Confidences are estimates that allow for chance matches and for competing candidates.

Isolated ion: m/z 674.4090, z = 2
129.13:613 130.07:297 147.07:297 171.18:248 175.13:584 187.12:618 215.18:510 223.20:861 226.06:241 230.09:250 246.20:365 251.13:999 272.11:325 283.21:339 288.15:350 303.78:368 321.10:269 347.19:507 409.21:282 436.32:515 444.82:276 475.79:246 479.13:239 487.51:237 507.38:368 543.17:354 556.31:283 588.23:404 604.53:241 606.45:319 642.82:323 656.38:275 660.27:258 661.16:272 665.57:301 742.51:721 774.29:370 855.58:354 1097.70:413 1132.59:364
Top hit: HLNKLPANITVK (99%)
Calculated mass: 1346.8034 Da
Error: +0.0 ppm
Backbone bonds with an ion: 6 of 11
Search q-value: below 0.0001
Protein: Conserved transmembrane protein (MSMEI_4186, I7FPJ5)
Location: 197-208
Species: Mycolicibacterium smegmatis
Precursor neutral mass: 1346.803 Da
Stretches of unproven order: H1-L2, N3-K4, P6-N8, I9-T10
Assigned peaks: 129.13 = y1-H2O+; 147.07 = y1+; 223.20 = a2+; 246.20 = y2+; 251.13 = b2+; 347.19 = y3+ or b3-H2O+; 444.82 = b8++; 556.31 = y5-H2O+; 606.45 = b5+; 665.57 = parent-H2O++; 742.51 = y7+; 855.58 = y8+; 1097.70 = y10+

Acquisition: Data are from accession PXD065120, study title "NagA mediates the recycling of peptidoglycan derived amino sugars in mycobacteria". The analysed material came from Mycolicibacterium smegmatis. Sample details: material: whole cells; medium: Middlebrook 7H9; time: mid-exponential phase (OD600 0.8); genotype: wild type. Digestion: trypsin. Note that the instrument was Orbitrap Fusion. Fragments were measured at unit resolution, so match them within 0.5 m/z.